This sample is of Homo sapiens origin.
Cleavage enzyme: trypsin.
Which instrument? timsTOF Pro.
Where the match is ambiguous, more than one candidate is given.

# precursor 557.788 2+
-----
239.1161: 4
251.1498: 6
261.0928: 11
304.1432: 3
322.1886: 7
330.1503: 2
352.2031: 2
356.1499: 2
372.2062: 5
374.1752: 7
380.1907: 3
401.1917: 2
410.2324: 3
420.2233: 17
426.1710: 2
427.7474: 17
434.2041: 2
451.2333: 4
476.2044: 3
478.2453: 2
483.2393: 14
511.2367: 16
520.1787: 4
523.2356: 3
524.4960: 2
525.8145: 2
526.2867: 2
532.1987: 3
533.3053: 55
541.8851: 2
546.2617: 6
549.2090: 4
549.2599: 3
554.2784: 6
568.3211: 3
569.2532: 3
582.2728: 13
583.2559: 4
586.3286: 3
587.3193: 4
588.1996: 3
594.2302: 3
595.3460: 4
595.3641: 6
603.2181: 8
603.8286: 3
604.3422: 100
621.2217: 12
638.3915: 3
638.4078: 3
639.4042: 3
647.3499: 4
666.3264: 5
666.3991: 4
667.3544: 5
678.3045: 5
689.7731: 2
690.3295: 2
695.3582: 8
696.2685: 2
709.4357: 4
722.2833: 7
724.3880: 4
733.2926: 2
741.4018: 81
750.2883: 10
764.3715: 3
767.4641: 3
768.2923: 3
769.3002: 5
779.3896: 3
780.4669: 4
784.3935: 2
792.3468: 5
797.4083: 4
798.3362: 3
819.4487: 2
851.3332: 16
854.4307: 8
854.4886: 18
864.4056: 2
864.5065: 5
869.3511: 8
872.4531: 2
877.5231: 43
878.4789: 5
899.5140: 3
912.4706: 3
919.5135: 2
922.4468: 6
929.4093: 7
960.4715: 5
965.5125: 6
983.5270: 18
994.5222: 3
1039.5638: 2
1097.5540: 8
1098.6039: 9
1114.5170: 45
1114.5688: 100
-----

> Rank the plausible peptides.
#1 MELHALSTGR [firm, 99%]

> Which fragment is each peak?
420.2233 = y4, 533.3053 = y5, 604.3422 = y6, 741.4018 = y7, 854.4886 = y8, 427.7474 = y8^2, 983.5270 = y9, 261.0928 = b2, 374.1752 = b3, 511.2367 = b4, 582.2728 = b5, 695.3582 = b6, 586.3286 = y6-H2O, 587.3193 = y6-NH3, 965.5125 = y9-H2O, 764.3715 = b7-H2O, 922.4468 = b9-H2O, 483.2393 = a4, 554.2784 = a5, 1114.5688 = prec, 251.1498 = internal-LH, 322.1886 = internal-LHA, 451.2333 = internal-ELHA